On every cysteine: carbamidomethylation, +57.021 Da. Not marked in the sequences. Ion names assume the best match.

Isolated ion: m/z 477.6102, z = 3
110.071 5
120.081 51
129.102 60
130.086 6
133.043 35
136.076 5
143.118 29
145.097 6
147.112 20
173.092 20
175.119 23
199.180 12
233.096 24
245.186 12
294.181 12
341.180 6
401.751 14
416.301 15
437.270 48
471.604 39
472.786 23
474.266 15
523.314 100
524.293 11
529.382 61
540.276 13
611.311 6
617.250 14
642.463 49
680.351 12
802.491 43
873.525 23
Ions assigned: 147.112 is y1 +K, 416.301 is y3 +LR, 529.382 is y4 +L, 642.463 is y5 +L, 802.491 is y6 +C, 401.751 is y6^2+, 873.525 is y7 +A, 437.270 is y7^2+, 472.786 is y8^2+ +A, 523.314 is y9^2+ +T, 129.102 is y1-H2O, 130.086 is y1-NH3, 540.276 is b6-H2O, 611.311 is b7-H2O, 471.604 is precursor-H2O^3+, 145.097 is int(TA-CO), 173.092 is int(TA), 133.043 is imm(C(cam))
Call: QSAVTAACLLLRK
Confidence in the match: 0.99
Mods: only the fixed ones; Mass error: +0.9 ppm; Matched intensity: 71%; Cleavages seen: 8 of 12; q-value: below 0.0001; Residues whose order the peaks leave open: Q1-V4, L11-R12

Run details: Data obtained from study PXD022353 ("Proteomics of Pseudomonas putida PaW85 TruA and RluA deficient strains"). Sample: Pseudomonas putida KT2440. Conditions of this sample: strain: PaW85 (KT2440 isogenic); material: whole cells; genotype: rluA deletion; medium: M9 glucose + casamino acids; time: mid-log phase. Digestion: trypsin. Which instrument? LTQ Orbitrap XL.